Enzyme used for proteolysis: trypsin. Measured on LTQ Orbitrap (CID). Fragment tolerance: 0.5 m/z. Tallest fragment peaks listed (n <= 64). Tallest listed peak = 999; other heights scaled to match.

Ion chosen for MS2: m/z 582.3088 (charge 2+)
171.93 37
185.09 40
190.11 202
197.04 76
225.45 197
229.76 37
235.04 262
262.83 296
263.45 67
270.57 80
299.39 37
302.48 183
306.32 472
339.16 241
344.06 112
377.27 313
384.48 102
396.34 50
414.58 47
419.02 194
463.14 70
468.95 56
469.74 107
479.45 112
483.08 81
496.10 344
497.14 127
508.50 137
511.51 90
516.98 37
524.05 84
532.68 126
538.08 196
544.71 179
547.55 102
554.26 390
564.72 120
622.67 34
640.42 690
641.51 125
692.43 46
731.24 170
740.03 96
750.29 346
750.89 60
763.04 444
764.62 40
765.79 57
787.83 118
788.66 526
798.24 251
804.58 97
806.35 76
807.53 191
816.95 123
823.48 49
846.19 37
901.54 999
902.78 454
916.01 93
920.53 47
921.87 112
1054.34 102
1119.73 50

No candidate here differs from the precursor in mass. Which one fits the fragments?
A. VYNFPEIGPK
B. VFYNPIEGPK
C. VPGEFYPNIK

The answer is A, VYNFPEIGPK. Totals of matched b and y ions: 10 for A, 5 for B and 2 for C.

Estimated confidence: very high, 99%
Marked peaks: 640.42 = y6, 901.54 = y8 +NF, 377.27 = b3 +VYN, 750.29 = b6 +FPE, 920.53 = b8 +IG, 396.34 = y4-H2O, 235.04 = a2, 641.51 = y6 isotope